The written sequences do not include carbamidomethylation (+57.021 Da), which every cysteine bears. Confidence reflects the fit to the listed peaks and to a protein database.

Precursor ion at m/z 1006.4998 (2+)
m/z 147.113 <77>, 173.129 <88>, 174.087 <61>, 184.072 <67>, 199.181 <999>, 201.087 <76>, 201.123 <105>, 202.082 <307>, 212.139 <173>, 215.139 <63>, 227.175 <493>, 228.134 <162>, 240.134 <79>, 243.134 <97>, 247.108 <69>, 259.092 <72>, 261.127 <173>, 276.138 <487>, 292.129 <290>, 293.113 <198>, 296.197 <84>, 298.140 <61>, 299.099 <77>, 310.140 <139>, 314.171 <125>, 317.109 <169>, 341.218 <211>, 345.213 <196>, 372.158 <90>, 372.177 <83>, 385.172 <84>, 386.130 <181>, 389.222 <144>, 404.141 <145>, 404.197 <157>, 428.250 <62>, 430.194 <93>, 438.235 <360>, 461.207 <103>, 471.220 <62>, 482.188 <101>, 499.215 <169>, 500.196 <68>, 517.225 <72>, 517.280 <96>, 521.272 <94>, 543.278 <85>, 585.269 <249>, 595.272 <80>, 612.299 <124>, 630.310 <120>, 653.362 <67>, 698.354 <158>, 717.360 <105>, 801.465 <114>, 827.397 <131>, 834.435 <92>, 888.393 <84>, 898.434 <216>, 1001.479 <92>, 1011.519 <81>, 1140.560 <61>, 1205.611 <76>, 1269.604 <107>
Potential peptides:
1. IINSDSIEEIAEIM[Oxidation]KQY, 99%
Mods: oxidation on M14 | Molecular formula: C87H142N20O32S | Calculated monoisotopic mass: 2010.9820 Da | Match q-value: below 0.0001 | Organism: Aliivibrio salmonicida | Residues whose order the peaks leave open: Q16-Y17
Explained peaks:
m/z 147.113 <77> (?), 173.129 <88> (int(SI-CO)), 174.087 <61> (int(NS-CO)), 184.072 <67> (int(NS-H2O)), 199.181 <999> (a2+), 201.087 <76> (int(AE)), 201.123 <105> (int(SI)), 202.082 <307> (int(NS)), 212.139 <173> (?), 215.139 <63> (int(IE-CO)), 227.175 <493> (b2+), 228.134 <162> (int(IN)), 240.134 <79> (?), 243.134 <97> (int(IE)), 247.108 <69> (?), 259.092 <72> (int(EE)), 261.127 <173> (int(IM[Oxidation])), 276.138 <487> (int(M[Oxidation]K)), 292.129 <290> (y2-H2O+), 293.113 <198> (y2-NH3+), 296.197 <84> (?), 298.140 <61> (?), 299.099 <77> (int(NSD-H2O)), 310.140 <139> (y2+), 314.171 <125> (int(EIA)), 317.109 <169> (int(NSD)), 341.218 <211> (b3+), 345.213 <196> (?), 372.158 <90> (?), 372.177 <83> (int(IEE)), 385.172 <84> (?), 386.130 <181> (?), 389.222 <144> (int(IM[Oxidation]K)), 404.141 <145> (int(NSDS)), 404.197 <157> (int(M[Oxidation]KQ)), 428.250 <62> (b4+), 430.194 <93> (int(INSD)), 438.235 <360> (y3+), 461.207 <103> (int(AEIM[Oxidation])), 471.220 <62> (?), 482.188 <101> (?), 499.215 <169> (?), 500.196 <68> (?), 517.225 <72> (?), 517.280 <96> (int(IM[Oxidation]KQ)), 521.272 <94> (y4-CH4SO+), 543.278 <85> (b5+), 585.269 <249> (y4+), 595.272 <80> (?), 612.299 <124> (b6-H2O+), 630.310 <120> (b6+), 653.362 <67> (?), 698.354 <158> (y5+), 717.360 <105> (?), 801.465 <114> (?), 827.397 <131> (y6+), 834.435 <92> (y7-CH4SO+), 888.393 <84> (?), 898.434 <216> (y7+), 1001.479 <92> (b9+), 1011.519 <81> (y8+), 1140.560 <61> (y9+), 1205.611 <76> (y10-CH4SO+), 1269.604 <107> (y10+)

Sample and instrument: The sample was prepared from Aliivibrio salmonicida LFI1238. Sample details: strain: LFI1238; medium: minimal medium with 1% beta-chitin as sole carbon source; time: mid-exponential phase. Peptides were generated by digestion with trypsin. Fragmentation was carried out by HCD, with Q Exactive as the instrument.